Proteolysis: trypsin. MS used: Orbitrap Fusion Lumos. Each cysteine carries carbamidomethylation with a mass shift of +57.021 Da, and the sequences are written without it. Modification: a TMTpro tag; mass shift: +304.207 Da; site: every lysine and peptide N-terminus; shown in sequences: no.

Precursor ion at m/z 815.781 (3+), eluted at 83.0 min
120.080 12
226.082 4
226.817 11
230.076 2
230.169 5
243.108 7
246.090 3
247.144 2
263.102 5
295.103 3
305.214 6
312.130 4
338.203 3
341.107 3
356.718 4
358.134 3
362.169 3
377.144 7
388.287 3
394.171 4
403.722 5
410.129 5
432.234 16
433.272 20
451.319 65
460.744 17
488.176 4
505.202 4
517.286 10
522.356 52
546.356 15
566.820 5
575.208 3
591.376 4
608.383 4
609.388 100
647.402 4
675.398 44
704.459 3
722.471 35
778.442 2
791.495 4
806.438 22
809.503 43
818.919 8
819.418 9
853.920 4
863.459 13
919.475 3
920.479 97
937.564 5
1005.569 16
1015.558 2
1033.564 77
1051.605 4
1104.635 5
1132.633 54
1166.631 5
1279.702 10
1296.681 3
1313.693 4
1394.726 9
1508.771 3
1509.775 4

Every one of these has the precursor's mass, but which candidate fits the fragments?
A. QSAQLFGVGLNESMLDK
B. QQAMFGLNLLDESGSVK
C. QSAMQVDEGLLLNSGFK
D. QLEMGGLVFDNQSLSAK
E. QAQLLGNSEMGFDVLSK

D, i.e. QLEMGGLVFDNQSLSAK. Ion types: b and y; matched: 2 for A, 2 for B, 2 for C, 20 for D and 2 for E.

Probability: 99%
Peaks accounted for: 451.32 y1+; 522.36 y2+; 609.39 y3+; 722.47 y4+; 809.50 y5+; 937.56 y6+; 1051.61 y7+; 1166.63 y8+; 1313.69 y9+; 433.27 b1+; 546.36 b2+; 675.40 b3+; 806.44 b4+; 863.46 b5+; 920.48 b6+; 1033.56 b7+; 1132.63 b8+; 1279.70 b9+; 1394.73 b10+; 1508.77 b11+; 591.38 y3-H2O+; 704.46 y4-H2O+; 791.50 y5-H2O+; 1296.68 y9-NH3+; 1015.56 b7-H2O+; 647.40 a3+; 778.44 a4+; 1005.57 a7+; 1104.64 a8+; 230.08 int DN; 243.11 int NQ; 246.09 int MGG; 247.14 int VF; 263.10 int FD; 358.13 int DNQ; 362.17 int VFD; 377.14 int FDN; 505.20 int FDNQ; 120.08 immonium F; 305.21 tag ion; 1509.78 b11+ iso1